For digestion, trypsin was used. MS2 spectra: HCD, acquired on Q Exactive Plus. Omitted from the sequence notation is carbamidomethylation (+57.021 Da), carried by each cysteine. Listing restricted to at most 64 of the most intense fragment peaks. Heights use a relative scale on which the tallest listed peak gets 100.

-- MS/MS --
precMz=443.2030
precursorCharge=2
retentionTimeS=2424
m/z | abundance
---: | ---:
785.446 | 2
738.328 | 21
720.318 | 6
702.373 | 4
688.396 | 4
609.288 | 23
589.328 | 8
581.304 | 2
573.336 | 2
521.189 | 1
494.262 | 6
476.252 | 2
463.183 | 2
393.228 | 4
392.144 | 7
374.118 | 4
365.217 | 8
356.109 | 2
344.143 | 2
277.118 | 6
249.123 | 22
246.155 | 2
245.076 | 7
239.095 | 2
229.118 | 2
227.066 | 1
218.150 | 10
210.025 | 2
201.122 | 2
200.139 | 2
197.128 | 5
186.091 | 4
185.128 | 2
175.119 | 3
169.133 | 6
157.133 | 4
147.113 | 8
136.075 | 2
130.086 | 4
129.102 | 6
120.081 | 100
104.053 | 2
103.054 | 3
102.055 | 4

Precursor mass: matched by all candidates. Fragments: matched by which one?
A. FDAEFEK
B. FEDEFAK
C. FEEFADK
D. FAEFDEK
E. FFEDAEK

Option B. A count of matched b and y ions gives 3 for A, 9 for B, 4 for C, 2 for D and 2 for E.

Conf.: 0.99
Peak assignments: 102.06 -> immonium E; 120.08 -> immonium F; 129.10 -> y(1)-H2O; 130.09 -> y(1)-NH3; 147.11 -> y(1); 200.14 -> y(2)-H2O; 201.12 -> y(2)-NH3; 218.15 -> y(2); 227.07 -> internal-ED-H2O; 245.08 -> internal-ED; 249.12 -> a(2); 277.12 -> b(2); 356.11 -> internal-EDE-H2O; 365.22 -> y(3); 374.12 -> internal-EDE; 392.14 -> b(3); 463.18 -> internal-DEFA; 476.25 -> y(4)-H2O; 494.26 -> y(4); 521.19 -> b(4); 609.29 -> y(5); 720.32 -> y(6)-H2O; 738.33 -> y(6)